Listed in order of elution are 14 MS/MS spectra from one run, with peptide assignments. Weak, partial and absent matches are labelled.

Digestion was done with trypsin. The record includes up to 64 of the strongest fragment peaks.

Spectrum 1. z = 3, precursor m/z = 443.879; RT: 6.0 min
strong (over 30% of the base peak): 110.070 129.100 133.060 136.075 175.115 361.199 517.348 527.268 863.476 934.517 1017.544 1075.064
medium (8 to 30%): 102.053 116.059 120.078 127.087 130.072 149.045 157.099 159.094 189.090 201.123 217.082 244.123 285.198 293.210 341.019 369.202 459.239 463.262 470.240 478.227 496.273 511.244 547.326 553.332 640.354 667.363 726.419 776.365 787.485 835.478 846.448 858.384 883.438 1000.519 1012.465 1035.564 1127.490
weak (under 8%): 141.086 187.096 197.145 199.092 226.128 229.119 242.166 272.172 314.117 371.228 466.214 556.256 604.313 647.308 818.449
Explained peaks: 369.202 = y3 +GHR | 470.240 = y4 +T | 527.268 = y5 +G | 640.354 = y6 +L | 883.438 = y8 +NE | 1012.465 = y9 +E | 229.119 = b2 +LD | 858.384 = b8 | 201.123 = a2 | 110.070 = H immonium
Top candidate: LDSENELGTGHR selected as M+2
Match probability: 0.85
Alternatives: another sequence or form, probability 0.15
Formula: C53H86N18O22 | Observed mass: 1328.615 Da (M+2 peak)

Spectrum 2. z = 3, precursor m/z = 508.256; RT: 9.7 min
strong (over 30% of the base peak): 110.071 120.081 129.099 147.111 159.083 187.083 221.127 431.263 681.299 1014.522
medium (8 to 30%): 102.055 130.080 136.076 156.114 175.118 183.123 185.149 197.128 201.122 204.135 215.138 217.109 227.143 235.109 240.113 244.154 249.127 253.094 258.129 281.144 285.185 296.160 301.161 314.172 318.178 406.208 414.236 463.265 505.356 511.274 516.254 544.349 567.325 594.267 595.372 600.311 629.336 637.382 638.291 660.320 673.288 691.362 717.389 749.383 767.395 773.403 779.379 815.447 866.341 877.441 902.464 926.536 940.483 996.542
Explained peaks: 147.111 = y1 +K | 204.135 = y2 +G | 318.178 = y3 +N | 431.263 = y4 +I | 544.349 = y5 +I | 866.341 = b9 | 660.320 = b13++ | 414.236 = y4-NH3 | 102.055 = E immonium | 110.071 = H immonium
Top candidate: GEVSHDGSN[Ammonia-loss]LIINGK
Match probability: 0.35
Alternatives: another sequence or form, probability 0.65
Observed mass: 1521.746 Da

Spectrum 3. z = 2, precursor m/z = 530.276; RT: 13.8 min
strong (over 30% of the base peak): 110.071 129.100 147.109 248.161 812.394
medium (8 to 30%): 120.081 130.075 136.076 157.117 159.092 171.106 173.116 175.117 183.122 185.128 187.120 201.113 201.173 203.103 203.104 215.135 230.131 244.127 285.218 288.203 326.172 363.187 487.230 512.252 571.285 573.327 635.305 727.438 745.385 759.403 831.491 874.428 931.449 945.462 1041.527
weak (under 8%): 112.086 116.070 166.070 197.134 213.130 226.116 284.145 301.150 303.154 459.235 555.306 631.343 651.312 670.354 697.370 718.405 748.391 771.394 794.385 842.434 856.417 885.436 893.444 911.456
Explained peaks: 248.161 = y2 +TK | 363.187 = y3 +D | 573.327 = y5 +PL | 759.403 = y6 +W | 874.428 = y7 +D | 931.449 = y8 +G | 301.150 = b3 +KGD | 487.230 = b4 +W | 697.370 = b6 +PL | 812.394 = b7 +D | 856.417 = y7-H2O | 794.385 = b7-H2O | 459.235 = a4 | 326.172 = int. PLD | 512.252 = int. DWPL | 159.092 = W immonium
Top candidate: KGDWPLDTK
Match probability: 0.99
Formula: C48H74N12O15 | Observed mass: 1058.537 Da

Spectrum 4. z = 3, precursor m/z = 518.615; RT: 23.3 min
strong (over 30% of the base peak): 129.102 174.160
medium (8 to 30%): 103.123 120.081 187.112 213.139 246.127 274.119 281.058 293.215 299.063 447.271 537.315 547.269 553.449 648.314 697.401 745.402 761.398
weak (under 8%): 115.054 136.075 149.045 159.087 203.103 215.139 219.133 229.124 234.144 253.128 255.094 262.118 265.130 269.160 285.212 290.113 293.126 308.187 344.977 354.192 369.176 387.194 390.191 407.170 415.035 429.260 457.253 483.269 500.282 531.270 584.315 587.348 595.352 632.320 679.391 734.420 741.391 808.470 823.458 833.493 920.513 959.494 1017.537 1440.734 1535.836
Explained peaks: 234.144 = y2 +SK | 595.352 = y5 +LFT | 823.458 = y7 +DI | 920.513 = y8 +P | 293.126 = b2 +[Delta:H(2)C(2)]-EH | 407.170 = b3 +N | 959.494 = b8 | 129.102 = y1-H2O | 265.130 = a2 | 120.081 = F immonium
Top candidate: [Delta:H(2)C(2)]-EHNVKPDILFTSK
Match probability: 0.35
Alternatives: another sequence or form, probability 0.65
Observed mass: 1552.823 Da

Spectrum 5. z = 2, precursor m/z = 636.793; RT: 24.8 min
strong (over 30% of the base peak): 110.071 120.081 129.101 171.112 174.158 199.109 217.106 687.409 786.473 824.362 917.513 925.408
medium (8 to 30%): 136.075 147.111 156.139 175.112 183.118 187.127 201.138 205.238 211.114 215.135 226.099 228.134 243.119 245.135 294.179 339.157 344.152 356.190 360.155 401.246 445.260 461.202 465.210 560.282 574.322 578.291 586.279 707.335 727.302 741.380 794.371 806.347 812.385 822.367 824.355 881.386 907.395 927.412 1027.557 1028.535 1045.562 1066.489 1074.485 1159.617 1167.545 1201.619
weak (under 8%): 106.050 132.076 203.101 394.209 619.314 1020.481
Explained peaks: 106.050 = y1 +S | 586.279 = y5 | 812.385 = y7 +PE | 927.412 = y8 +D | 1074.485 = y9 +F | 199.109 = b2 +TP | 461.202 = b4 +FD | 824.355 = b7 +PEH | 925.408 = b8 +T | 1167.545 = b10 +IE | 794.371 = y7-H2O | 806.347 = b7-H2O | 907.395 = b8-H2O | 1020.481 = b9-H2O | 171.112 = a2 | 360.155 = int. PFD | 465.210 = int. PEHT | 707.335 = int. PEHTIE | 110.071 = H immonium | 120.081 = F immonium
Top candidate: TPFDPEHTIES
Match probability: 0.99
Formula: C56H81N13O21 | Observed mass: 1271.571 Da

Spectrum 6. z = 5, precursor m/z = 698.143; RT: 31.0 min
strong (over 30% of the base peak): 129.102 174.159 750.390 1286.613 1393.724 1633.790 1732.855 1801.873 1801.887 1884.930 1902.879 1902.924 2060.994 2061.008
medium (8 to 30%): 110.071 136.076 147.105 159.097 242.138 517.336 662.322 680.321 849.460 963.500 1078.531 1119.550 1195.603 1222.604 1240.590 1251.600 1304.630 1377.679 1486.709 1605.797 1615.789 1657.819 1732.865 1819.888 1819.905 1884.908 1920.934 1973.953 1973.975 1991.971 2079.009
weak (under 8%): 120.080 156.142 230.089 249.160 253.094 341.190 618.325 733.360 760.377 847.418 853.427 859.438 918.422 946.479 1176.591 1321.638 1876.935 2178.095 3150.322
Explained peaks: 750.390 = y6 | 849.460 = y7 +V | 963.500 = y8 +N | 1078.531 = y9 +D | 253.094 = b2 +HD | 918.422 = b7 | 1486.709 = b12 | 1633.790 = b13 +F | 1732.855 = b14 +V | 1819.888 = b15 +S | 1920.934 = b16 +T | 1991.971 = b17 +A | 2079.009 = b18 +S | 733.360 = y6-NH3 | 946.479 = y8-NH3 | 1615.789 = b13-H2O | 1801.873 = b15-H2O | 1902.924 = b16-H2O | 1973.953 = b17-H2O | 2060.994 = b18-H2O | 1605.797 = a13 | 110.071 = H immonium | 120.080 = F immonium | 136.076 = Y immonium
Top candidate: HDKWDHVVRPESFVSTASVNNDNVGNYQLR selected as M+3
Match probability: 0.85
Alternatives: another sequence or form, probability 0.15
Formula: C151H227N47O49 | Observed mass: 3485.679 Da (M+3 peak)

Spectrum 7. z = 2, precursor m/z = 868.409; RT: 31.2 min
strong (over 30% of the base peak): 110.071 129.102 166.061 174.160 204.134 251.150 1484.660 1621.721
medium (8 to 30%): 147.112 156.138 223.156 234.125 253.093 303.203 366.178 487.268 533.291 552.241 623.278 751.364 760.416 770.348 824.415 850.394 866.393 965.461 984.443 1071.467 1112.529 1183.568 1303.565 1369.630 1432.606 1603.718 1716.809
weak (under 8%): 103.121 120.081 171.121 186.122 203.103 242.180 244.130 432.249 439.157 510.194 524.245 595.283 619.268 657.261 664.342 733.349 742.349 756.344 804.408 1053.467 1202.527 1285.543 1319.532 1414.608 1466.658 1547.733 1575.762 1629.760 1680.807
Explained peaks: 147.112 = y1 +K | 204.134 = y2 +G | 303.203 = y3 +V | 432.249 = y4 +E | 533.291 = y5 +T | 751.364 = y7 +SM | 866.393 = y8 +D | 965.461 = y9 +V | 1112.529 = y10 +F | 1183.568 = y11 +A | 1369.630 = y13 +GE | 1484.660 = y14 +D | 1621.721 = y15 +H | 251.150 = b2 +IH | 366.178 = b3 +D | 552.241 = b5 +GE | 623.278 = b6 +A | 770.348 = b7 +F | 984.443 = b9 +VD | 1071.467 = b10 +S | 1303.565 = b12 +MT | 1432.606 = b13 +E | 129.102 = y1-H2O | 186.122 = y2-H2O | 733.349 = y7-H2O | 1466.658 = y14-H2O | 1603.718 = y15-H2O | 1053.467 = b10-H2O | 1285.543 = b12-H2O | 1414.608 = b13-H2O | 223.156 = a2 | 524.245 = a5 | 595.283 = a6 | 742.349 = a7 | 253.093 = int. HD | 439.157 = int. HDGE | 110.071 = H immonium | 120.081 = F immonium
Top candidate: IHDGEAFVDSMTEVGK selected as M+1
Match probability: 0.99
Formula: C74H115N19O27S | Observed mass: 1734.803 Da (M+1 peak)

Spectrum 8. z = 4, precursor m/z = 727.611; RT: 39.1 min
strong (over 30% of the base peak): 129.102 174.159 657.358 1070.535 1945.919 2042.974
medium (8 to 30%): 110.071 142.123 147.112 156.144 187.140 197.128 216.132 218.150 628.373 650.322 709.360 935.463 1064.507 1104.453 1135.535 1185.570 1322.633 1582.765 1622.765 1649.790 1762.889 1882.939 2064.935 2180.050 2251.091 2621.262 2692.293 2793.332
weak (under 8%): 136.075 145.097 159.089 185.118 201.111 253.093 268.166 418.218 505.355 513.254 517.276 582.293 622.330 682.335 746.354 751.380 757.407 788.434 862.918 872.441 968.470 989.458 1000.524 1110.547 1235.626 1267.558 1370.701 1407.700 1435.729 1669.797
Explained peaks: 147.112 = y1 +K | 218.150 = y2 +A | 628.373 = y6 | 757.407 = y7 +E | 872.441 = y8 +D | 1070.535 = y10 +PT | 1185.570 = y11 +D | 1322.633 = y12 +H | 1582.765 = y14 +PY | 1669.797 = y15 +S | 1945.919 = y17 +YL | 2042.974 = y18 +P | 2180.050 = y19 +H | 2251.091 = y20 +A | 2621.262 = y24 | 2692.293 = y25 +A | 2793.332 = y26 +T | 129.102 = y1-H2O | 197.128 = b2-H2O | 268.166 = b3-H2O | 110.071 = H immonium | 136.075 = Y immonium
Top candidate: ITAADALAHPYLSPYHDPTDEPIAEAK selected as M+1
Match probability: 0.99
Formula: C131H196N32O43 | Observed mass: 2906.415 Da (M+1 peak)

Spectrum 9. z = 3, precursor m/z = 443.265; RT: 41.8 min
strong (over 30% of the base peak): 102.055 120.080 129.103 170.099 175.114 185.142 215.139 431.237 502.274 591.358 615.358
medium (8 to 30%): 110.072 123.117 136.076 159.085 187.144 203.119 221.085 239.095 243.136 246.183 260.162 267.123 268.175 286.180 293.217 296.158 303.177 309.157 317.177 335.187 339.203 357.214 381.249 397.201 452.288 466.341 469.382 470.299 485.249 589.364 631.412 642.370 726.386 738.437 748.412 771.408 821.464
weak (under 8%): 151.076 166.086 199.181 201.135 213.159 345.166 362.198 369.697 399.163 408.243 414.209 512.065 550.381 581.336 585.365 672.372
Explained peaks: 303.177 = y2 +QR | 431.237 = y3 +Q | 502.274 = y4 +A | 615.358 = y5 +I | 286.180 = b3 +IAT | 470.299 = b5 +IA | 414.209 = y3-NH3 | 485.249 = y4-NH3 | 726.386 = y6-H2O | 381.249 = b4-H2O | 452.288 = b5-H2O | 357.214 = int. ATIA | 102.055 = E immonium
Top candidate: IATIALEIAQQR selected as M+1
Match probability: 0.99
Formula: C58H103N17O18 | Observed mass: 1326.773 Da (M+1 peak)

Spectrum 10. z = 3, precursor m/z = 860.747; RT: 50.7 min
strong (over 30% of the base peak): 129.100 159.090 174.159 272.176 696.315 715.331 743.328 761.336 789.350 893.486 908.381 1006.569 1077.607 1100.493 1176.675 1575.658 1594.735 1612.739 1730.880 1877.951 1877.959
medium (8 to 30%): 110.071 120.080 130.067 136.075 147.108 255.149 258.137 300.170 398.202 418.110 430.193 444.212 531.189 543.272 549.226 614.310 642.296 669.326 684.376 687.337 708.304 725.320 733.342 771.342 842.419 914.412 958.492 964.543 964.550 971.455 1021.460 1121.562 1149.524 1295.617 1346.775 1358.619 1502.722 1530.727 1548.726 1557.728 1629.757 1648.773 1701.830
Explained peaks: 958.492 = y9 | 1121.562 = y10 +Y | 1295.617 = y12 +SS | 642.296 = b6 | 743.328 = b7 +T | 971.455 = b9 +DL | 1100.493 = b10 +E | 725.320 = b7-H2O | 136.075 = Y immonium
Top candidate: NPEMAVTDLELASSYDAQNAAIQK selected as M+1
Match probability: 0.85
Alternatives: another sequence or form, probability 0.15
Formula: C109H175N29O41S | Observed mass: 2579.219 Da (M+1 peak)

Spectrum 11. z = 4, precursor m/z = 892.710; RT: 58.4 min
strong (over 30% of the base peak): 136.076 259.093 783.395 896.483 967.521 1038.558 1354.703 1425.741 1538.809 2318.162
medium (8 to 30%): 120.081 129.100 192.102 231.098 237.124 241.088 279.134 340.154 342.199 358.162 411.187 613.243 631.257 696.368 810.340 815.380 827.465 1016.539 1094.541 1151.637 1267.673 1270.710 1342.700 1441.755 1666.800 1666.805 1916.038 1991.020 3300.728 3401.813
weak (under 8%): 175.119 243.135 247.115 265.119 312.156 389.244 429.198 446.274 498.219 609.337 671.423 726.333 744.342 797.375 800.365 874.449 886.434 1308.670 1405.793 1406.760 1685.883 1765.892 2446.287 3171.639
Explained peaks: 389.244 = y3 +IEK | 1094.541 = y9 | 1666.800 = y14 | 1991.020 = y17 +PVK | 2318.162 = y20 +PTE | 2446.287 = y21 +K | 896.483 = y23+++ +QL | 3171.639 = y27 | 3300.728 = y28 +E | 265.119 = b2 +YT | 237.124 = a2 | 120.081 = F immonium | 136.076 = Y immonium
Top candidate: YTEEELLQLKPTEPVKPNFDVDEFNSIIEK selected as M+3
Match probability: 0.85
Alternatives: another sequence or form, probability 0.15
Formula: C162H250N36O54 | Observed mass: 3566.811 Da (M+3 peak)

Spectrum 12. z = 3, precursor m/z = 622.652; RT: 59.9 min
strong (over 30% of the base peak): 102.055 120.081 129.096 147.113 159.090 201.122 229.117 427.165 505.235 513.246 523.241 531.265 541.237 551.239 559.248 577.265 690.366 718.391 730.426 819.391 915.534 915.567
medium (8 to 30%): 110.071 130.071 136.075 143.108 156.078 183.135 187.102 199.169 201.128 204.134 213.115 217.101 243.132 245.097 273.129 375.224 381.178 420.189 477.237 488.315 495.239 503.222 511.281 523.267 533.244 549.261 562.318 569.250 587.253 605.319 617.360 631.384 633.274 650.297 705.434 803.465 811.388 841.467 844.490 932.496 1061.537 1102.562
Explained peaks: 147.113 = y1 +K | 375.224 = y3 +LD | 488.315 = y4 +L | 617.360 = y5 +E | 730.426 = y6 +L | 1102.562 = y9 +DEQ | 503.222 = b5 | 650.297 = b6 +F | 841.467 = y7-NH3 | 633.274 = b6-NH3 | 102.055 = E immonium | 120.081 = F immonium
Top candidate: LGNAM[Oxidation]FIDEQLELLDK selected as M+1
Match probability: 0.90
Formula: C82H133N19O28S | Observed mass: 1864.934 Da (M+1 peak)

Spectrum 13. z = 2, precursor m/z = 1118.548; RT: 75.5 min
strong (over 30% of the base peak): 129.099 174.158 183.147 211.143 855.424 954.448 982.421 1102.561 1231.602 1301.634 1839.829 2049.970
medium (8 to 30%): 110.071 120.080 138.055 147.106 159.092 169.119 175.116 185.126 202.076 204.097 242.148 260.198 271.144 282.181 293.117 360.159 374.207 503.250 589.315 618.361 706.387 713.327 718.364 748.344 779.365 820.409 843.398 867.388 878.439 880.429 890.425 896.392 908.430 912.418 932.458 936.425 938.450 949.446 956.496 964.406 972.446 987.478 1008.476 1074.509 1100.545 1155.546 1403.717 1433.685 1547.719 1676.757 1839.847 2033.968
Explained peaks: 260.198 = y2 +LK | 589.315 = y5 +AEE | 718.364 = y6 +E | 855.424 = y7 +H | 1301.634 = y11 | 1547.719 = y13 +N[Deamidated]M | 1676.757 = y14 +E | 1839.829 = y15 +Y | 2049.970 = y17 +PI | 185.126 = b2 +LA | 282.181 = b3 +P | 374.207 = int. PIY | 503.250 = int. PIYE | 110.071 = H immonium | 120.080 = F immonium
Top candidate: LAPIYEN[Deamidated]MAEFVHEAEELK selected as M+2
Match probability: 0.70
Alternatives: LAPIYENMAEFVHEAEELK selected as M+3, probability 0.20
Deamidation and a 13C precursor both add about 1 Da.
Observed mass: 2235.081 Da (M+2 peak)

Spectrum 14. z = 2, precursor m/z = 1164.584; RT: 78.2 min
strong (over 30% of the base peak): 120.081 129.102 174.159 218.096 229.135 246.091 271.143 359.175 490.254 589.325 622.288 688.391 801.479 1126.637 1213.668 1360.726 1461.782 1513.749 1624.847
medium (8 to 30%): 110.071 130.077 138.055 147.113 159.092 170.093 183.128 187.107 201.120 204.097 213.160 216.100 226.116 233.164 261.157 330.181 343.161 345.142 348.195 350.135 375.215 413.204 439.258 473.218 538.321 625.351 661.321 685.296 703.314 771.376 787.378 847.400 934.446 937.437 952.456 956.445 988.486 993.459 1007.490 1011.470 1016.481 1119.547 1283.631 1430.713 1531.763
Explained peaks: 147.113 = y1 +K | 490.254 = y4 +DLD | 589.325 = y5 +V | 688.391 = y6 +V | 801.479 = y7 +I | 1126.637 = y10 +PEV | 1213.668 = y11 +S | 1360.726 = y12 +F | 1461.782 = y13 +T | 1624.847 = y14 +Y | 246.091 = b2 +NM | 359.175 = b3 +L | 473.218 = b4 +N | 703.314 = b6 +TE | 129.102 = y1-H2O | 685.296 = b6-H2O | 218.096 = a2 | 213.160 = int. VI | 216.100 = int. NT | 345.142 = int. NTE | 413.204 = int. SPEV | 439.258 = int. PEVI | 538.321 = int. PEVIV | 120.081 = F immonium
Top candidate: NMLNTEYTFSPEVIVVDLDK selected as M+1
Match probability: 0.99
Formula: C104H163N23O35S | Observed mass: 2327.153 Da (M+1 peak)